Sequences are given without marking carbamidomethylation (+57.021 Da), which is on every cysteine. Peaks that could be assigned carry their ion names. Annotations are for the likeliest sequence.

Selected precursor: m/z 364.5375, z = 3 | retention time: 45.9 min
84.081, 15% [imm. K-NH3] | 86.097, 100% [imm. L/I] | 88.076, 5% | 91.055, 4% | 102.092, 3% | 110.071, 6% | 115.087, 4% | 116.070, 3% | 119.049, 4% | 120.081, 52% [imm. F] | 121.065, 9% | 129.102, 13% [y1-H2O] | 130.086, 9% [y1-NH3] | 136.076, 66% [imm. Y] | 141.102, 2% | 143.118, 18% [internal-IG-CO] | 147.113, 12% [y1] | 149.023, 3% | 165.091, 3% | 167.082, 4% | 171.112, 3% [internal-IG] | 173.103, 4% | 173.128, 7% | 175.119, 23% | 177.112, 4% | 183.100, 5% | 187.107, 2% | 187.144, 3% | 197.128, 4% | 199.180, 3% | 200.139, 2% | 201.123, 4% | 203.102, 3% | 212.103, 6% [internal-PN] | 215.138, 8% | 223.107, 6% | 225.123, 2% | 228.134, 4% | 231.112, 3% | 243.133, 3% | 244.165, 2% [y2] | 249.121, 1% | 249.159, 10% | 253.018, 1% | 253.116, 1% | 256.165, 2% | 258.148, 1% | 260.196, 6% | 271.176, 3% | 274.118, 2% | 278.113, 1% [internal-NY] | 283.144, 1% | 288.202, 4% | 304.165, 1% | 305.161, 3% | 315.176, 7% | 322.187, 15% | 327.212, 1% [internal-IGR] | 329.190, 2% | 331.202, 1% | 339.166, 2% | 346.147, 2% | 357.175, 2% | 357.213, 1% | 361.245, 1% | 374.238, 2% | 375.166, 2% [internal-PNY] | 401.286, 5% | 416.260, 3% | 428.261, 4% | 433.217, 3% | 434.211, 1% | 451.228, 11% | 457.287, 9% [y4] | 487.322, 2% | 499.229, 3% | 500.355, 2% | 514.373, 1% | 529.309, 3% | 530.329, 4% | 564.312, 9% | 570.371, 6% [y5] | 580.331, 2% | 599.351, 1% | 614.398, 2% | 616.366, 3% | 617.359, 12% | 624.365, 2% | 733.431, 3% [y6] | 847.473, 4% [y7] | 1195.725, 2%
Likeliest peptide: FPNYIGRPK (99%)
Elemental formula: C52H78N14O12 | Calculated mass: 1090.5924 Da | Mass error: -1.5 ppm | Intensity explained: 53% | Backbone bonds with an ion: 6 of 8 | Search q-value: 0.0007 | Species: Schistosoma mansoni | Order not fixed by the main ion series: F1-P2, G6-R7

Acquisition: Taxonomy: Schistosoma mansoni. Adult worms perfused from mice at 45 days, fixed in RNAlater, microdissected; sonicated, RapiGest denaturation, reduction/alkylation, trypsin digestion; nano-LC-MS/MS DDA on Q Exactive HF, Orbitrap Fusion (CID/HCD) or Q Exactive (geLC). Recorded for this sample: material: male posterior third (back end); time: adult, 45 days after mouse infection; sex: male. Peptides were generated by digestion with trypsin.